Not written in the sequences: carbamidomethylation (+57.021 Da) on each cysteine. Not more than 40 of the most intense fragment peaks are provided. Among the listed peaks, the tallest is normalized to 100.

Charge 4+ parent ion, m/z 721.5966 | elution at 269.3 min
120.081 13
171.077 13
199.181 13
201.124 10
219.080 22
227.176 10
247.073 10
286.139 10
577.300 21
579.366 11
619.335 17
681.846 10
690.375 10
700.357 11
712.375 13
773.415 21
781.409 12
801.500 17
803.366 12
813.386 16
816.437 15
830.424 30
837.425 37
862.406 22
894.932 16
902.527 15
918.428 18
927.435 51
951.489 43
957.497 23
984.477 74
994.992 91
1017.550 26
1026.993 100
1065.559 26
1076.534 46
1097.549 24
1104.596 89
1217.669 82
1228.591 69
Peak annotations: 700.357: y(5); 837.425: y(6) +H; 984.477: y(7) +F; 1097.549: y(8) +I; 681.846: y(10)++ +HQ; 862.406: y(13)++ +MET; 1026.993: y(16)++ +SLE; 1076.534: y(17)++ +V; 247.073: b(2) +DM; 918.428: b(9); 773.415: y(6)-CH4SO; 994.992: y(16)-CH4SO++; 813.386: b(8)-H2O; 219.080: a(2); 286.139: internal DLG; 120.081: Imm-F
ID: DMTDLGVVSLEMETHQIFHLM[+15.9949]HQR
Conf.: 90%
Modifications: oxidation on M21
Monoisotopic mass: 2882.3514 Da
Error: +2.1 ppm
Intensity explained: 45%
Bonds covered: 10 of 23
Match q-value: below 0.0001
Protein match: Phosphorylase family protein (BN1205_094720, A0A0F7V4E5)
Position in protein: 216-239
Taxon: Toxoplasma gondii
Observed mass: 2882.357 Da

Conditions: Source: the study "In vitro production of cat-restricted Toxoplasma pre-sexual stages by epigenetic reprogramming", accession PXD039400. The study covers Homo sapiens and Toxoplasma gondii RH. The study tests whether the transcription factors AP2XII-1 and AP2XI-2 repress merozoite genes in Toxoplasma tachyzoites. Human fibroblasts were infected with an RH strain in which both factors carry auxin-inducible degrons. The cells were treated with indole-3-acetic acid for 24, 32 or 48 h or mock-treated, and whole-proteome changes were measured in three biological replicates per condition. Conditions of this sample: strain: RH AP2XII-1 mAID / AP2XI-2 mAID; material: infected human foreskin fibroblast cells; genotype: AP2XII-1 and AP2XI-2 conditional double knockdown (auxin-inducible degron); treatment: indole-3-acetic acid (AP2 depletion); time: 48 h; medium: DMEM with 10% fetal bovine serum. For digestion, trypsin was used. The instrument used was Q Exactive HF.